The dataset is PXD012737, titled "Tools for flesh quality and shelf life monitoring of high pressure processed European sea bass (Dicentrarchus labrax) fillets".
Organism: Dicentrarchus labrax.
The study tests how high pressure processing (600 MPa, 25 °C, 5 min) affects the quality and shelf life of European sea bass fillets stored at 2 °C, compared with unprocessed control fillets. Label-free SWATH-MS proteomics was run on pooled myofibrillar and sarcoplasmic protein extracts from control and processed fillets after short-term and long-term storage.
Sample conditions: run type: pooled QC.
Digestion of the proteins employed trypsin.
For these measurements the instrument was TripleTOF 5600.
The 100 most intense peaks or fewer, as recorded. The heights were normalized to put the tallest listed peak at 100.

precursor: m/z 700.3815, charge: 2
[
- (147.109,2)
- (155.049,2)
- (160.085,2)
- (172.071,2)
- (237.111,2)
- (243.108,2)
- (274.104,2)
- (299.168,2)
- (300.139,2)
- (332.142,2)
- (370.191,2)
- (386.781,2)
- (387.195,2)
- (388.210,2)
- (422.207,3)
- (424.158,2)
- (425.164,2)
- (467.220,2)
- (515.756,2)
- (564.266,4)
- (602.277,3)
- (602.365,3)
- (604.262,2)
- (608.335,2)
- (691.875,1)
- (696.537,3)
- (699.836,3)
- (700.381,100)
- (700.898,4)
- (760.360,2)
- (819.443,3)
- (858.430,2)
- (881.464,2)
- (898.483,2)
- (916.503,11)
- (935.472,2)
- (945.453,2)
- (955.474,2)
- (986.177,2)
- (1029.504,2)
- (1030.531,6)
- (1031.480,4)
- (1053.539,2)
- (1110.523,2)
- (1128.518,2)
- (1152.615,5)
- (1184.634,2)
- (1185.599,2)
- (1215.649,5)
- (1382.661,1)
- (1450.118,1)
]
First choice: ALGQNPTNKEVTK [90%]
Formula: C59H102N18O21; Mass error: +1.3 ppm; Explained intensity: 61%; Bonds covered: 5 of 12; Protein: Myosin, light chain 1, alkali; skeletal, fast (myl1, A0A8C4DMM2); Position in protein: 79-91
Ion assignments:
b5-NH3	467.220
b6-NH3	564.266
y11++	608.335
prec-NH3++	691.875
prec++	700.381
y7	819.443
y8-H2O	898.483
y8	916.503
b10	1053.539
b11	1152.615
y11	1215.649